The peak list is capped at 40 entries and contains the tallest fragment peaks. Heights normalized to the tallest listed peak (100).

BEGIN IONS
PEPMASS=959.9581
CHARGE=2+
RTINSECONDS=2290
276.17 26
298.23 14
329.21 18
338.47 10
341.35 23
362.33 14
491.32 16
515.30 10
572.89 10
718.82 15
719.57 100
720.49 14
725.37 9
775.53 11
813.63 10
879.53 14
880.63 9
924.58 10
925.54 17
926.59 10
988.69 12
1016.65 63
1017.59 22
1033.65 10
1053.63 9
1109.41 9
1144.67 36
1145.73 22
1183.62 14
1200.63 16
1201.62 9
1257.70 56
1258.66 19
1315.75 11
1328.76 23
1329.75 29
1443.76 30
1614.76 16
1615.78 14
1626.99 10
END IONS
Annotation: y2 276.17; y7 775.53; y10 1200.63; y11 1315.75; b1 362.33; b2 491.32; b4 719.57; b5 879.53; b6 1016.65; b7 1144.67; b7++ 572.89; b8 1257.70; b9 1328.76; b10 1443.76; y10-NH3 1183.62; b4 M+1 720.49; b5 M+1 880.63; b6 M+1 1017.59; b7 M+1 1145.73; y10 M+1 1201.62; b8 M+1 1258.66
Peptide: [iTRAQ8plex]-GELDC[Carbamidomethyl]HQLADSLQE (0.99)
PTMs: an iTRAQ 8-plex tag on the N-terminus and carbamidomethylation on C5 | Mass error: -1.5 ppm | Source protein: Insulin-like growth factor-binding protein 4 (Igfbp4, P21744) | Residues: 241-254 | Measured neutral mass: 1917.902 Da

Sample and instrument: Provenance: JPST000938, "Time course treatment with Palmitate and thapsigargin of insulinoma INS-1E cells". The specimen is from Rattus rattus. Recorded for this sample: material: INS-1E insulinoma cells; strain: INS-1E. The protease used was trypsin. Measured on LTQ Orbitrap Velos (CID). Fragments were measured at unit resolution, so match them within 0.5 m/z.